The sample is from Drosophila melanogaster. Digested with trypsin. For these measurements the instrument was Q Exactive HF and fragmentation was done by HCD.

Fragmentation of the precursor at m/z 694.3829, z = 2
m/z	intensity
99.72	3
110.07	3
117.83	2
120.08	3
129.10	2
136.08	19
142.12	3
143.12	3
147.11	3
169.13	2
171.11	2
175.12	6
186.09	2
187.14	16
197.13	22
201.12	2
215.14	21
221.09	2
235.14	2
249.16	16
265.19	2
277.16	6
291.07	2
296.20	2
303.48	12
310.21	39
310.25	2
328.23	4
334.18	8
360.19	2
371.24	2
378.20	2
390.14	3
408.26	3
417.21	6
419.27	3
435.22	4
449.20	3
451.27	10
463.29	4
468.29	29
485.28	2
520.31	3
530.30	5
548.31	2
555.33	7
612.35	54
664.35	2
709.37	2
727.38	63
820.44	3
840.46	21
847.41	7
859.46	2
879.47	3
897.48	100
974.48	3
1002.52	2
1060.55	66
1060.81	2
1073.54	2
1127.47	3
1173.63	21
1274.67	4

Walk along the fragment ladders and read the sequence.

Precursor: m/z 694.3829; charge: 2+; neutral mass: 1386.751 Da.

Reading from the C-terminal end, the y series starts at water plus a proton (19.018):
y1 175.12: +156.10 = R
y3 371.24: +196.12 = tentatively P + V, order unknown
y4 468.29: +97.05 = P
y5 555.33: +87.04 = S
y6 612.35: +57.02 = G
y7 727.38: +115.03 = D
y8 840.46: +113.08 = L/I
y9 897.48: +57.02 = G
y10 1060.55: +163.07 = Y
y11 1173.63: +113.08 = L/I
y12 1274.67: +101.04 = T
From the last y ion up to MH+: 113.09 = L/I

b series from the N-terminal end, starting value H+ (1.007):
b2 215.14: +214.13 = tentatively L/I + T, order unknown
b3 328.23: +113.09 = L/I
b5 548.31: +220.08 = tentatively G + Y, order unknown

Result: LTLYGLDGSP[196.12]R, incomplete where a mass is shown. L stands for leucine or isoleucine, which have the same mass.

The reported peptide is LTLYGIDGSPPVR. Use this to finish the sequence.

- PV: calculated 196.121, observed 196.12
The peptide's calculated mass is 1386.751 Da.

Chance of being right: 0.99
What each peak is:
ion	m/z
Imm-Y	136.08
GI-CO internal	143.12
GI internal	171.11
y(1)	175.12
a(2)	187.14
b(2)-H2O	197.13
b(2)	215.14
YG internal	221.09
LY-CO internal	249.16
LY internal	277.16
b(3)-H2O	310.21
b(3)	328.23
LYG internal	334.18
TLY-H2O internal	360.19
y(3)	371.24
TLY internal	378.20
TLYG internal	435.22
YGID internal	449.20
y(4)-NH3	451.27
y(4)	468.29
a(5)	520.31
b(5)-H2O	530.30
b(5)	548.31
y(5)	555.33
y(6)	612.35
y(7)-H2O	709.37
y(7)	727.38
y(8)	840.46
y(9)-H2O	879.47
y(9)	897.48
y(10)	1060.55
y(11)	1173.63
y(12)	1274.67